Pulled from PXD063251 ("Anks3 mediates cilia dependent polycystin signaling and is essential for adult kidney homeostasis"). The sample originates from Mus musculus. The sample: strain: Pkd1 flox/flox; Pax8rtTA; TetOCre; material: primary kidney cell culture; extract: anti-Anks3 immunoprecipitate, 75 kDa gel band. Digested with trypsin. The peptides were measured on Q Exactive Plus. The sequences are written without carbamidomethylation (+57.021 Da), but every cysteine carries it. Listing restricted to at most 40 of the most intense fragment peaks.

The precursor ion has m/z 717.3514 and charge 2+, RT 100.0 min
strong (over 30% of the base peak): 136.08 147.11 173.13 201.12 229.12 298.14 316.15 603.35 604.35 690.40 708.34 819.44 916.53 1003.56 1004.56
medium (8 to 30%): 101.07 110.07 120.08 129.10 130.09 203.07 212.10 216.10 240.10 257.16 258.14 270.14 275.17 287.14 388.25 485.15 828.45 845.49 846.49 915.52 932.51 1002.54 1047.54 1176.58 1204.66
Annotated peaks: {"y6": 690.40, "y7 +E": 819.44, "y8 +L": 932.51, "y9 +D": 1047.54, "y10 +E": 1176.58, "b2-H2O": 240.10, "b4-NH3": 485.15, "a1": 101.07, "parent-H2O(2+)": 708.34}
Sequences that fit: {"QEEDLETMAVLR": "strong"}
Error: +1.0 ppm; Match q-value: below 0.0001; Species: Mus musculus; Observed mass: 1432.688 Da; Residues the ladder does not order: Q1-E2, T7-R12
Probable co-eluting peptide: IDSLSAQLSQLQK/2 at m/z 715.90, with y1 147.11, b2 229.12, y2 275.17, b3 316.15, y3 388.25, y5 603.35, y8 915.52